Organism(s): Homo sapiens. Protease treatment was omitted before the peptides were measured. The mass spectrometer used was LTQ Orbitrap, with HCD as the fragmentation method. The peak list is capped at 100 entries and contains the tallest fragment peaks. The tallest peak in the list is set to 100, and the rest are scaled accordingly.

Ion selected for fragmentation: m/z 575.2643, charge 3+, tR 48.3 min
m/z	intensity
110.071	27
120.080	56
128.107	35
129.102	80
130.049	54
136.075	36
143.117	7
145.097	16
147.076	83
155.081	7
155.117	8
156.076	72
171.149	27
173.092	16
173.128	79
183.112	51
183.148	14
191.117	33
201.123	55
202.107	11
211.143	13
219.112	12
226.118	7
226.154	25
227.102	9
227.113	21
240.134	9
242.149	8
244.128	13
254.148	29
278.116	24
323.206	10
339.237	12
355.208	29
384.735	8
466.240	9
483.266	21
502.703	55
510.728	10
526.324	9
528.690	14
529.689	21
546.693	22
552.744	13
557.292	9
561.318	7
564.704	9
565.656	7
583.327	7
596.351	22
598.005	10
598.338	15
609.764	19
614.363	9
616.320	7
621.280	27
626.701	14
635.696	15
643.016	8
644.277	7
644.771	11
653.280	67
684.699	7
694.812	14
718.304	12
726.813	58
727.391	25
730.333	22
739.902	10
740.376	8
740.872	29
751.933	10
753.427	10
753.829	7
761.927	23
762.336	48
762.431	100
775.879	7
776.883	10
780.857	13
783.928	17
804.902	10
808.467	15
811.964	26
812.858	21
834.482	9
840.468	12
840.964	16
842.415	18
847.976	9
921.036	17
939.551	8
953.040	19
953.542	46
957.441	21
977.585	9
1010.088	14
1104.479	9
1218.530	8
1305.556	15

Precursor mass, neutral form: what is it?
The expression (m/z − 1.00728) × 3 evaluates to 1722.771 Da.

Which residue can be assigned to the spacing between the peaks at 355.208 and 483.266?
For a gap of 128.058, the match is glutamine (Q), with residue mass 128.059.

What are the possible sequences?
VTAFSNM(ox)DDMLQKAH
Reliability: 99%
Next best: -

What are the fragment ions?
[(110.07, "immonium H"), (120.08, "immonium F"), (156.08, "y1"), (173.13, "a2"), (183.11, "b2-H2O"), (201.12, "b2"), (227.11, "y2"), (254.15, "b3-H2O"), (355.21, "y3"), (466.24, "y4-NH3"), (483.27, "y4"), (552.74, "y9^2+"), (596.35, "y5"), (609.76, "y10^2+"), (621.28, "y11-CH4SO^2+"), (644.28, "y11-H2O^2+"), (644.77, "y11-NH3^2+"), (653.28, "y11^2+"), (694.81, "y12-CH4SO^2+"), (718.30, "y12-NH3^2+"), (726.81, "y12^2+"), (727.39, "y6"), (730.33, "y13-CH4SO^2+"), (762.34, "y13^2+"), (780.86, "y14-CH4SO^2+"), (812.86, "y14^2+"), (842.42, "y7"), (957.44, "y8"), (1104.48, "y9"), (1218.53, "y10"), (1305.56, "y11")]